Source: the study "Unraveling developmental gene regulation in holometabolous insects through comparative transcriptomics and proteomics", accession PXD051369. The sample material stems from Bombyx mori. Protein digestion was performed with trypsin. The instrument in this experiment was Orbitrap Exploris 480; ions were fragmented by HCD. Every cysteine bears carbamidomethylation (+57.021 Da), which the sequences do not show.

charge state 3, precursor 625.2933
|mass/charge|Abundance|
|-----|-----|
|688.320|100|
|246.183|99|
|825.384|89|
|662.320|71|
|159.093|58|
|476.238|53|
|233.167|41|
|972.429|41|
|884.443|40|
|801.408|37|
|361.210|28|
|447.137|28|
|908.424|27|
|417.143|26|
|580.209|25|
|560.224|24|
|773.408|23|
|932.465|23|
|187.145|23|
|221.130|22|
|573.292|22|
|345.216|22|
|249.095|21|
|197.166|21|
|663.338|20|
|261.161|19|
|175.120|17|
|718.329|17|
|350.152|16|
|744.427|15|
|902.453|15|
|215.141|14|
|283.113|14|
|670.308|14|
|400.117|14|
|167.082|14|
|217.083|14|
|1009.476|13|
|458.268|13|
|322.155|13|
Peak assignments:
ion	m/z
y2	246.183
y3	361.210
y4	476.238
y5	662.320
y6	825.384
y7	972.429
b4	458.268
b5	573.292
b6	688.320
b7	801.408
b8	902.453
y7-CH4SO	908.424
y8-CH4SO	1009.476
b6-H2O	670.308
b8-H2O	884.443
a7	773.408
int IT-CO	187.145
int IT	215.141
int TD	217.083
int YW-CO	322.155
int YW	350.152
int WDD	417.143
int TDDD	447.137
int YWDD	580.209
imm(W)	159.093
Candidate: KITDDDLTM[Oxidation]YWDDVK - 99%
Chemical formula: C82H124N18O30S | Calculated mass: 1872.8451 Da | Mass error: +6.9 ppm | Backbone bonds with an ion: 10 of 14 | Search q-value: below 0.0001